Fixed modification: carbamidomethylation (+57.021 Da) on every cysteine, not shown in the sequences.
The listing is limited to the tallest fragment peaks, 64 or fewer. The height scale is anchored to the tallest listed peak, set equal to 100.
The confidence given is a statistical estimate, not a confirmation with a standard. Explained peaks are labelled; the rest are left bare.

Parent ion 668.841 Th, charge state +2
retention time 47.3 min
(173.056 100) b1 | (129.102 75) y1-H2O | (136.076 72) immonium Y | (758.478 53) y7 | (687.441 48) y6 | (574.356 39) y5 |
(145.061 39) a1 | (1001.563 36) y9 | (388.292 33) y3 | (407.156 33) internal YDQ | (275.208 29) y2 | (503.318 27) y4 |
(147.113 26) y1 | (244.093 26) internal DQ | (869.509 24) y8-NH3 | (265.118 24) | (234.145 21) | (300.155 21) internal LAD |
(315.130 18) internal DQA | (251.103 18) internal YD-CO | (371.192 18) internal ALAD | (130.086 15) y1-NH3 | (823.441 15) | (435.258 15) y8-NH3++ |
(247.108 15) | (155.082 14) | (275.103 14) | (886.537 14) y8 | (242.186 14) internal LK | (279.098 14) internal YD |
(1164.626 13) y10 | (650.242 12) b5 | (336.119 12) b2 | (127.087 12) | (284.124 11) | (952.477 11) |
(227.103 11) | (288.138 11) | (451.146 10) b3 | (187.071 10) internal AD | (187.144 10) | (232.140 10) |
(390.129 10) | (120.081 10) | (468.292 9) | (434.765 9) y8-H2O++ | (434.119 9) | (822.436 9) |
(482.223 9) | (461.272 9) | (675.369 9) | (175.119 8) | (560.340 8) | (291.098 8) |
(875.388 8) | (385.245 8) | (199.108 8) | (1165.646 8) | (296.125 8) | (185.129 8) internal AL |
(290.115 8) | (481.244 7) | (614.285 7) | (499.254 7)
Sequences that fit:
1) (+43.01)-EYDQALADLKK (prob. 0.99)
PTMs: carbamylation on the N-terminus; Calculated mass: 1335.6670 Da; Organism: Homo sapiens; Residues whose order the peaks leave open: none

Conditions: The sample is from Homo sapiens. Recorded for this sample: clinical group: histologically normal; time: adult; material: monocytes; extract: basic reversed-phase peptide fractionation; method: basic reversed-phase fractionation, LTQ Orbitrap Elite; fraction: 23. Protease for the digest: trypsin. How were the ions fragmented? By HCD.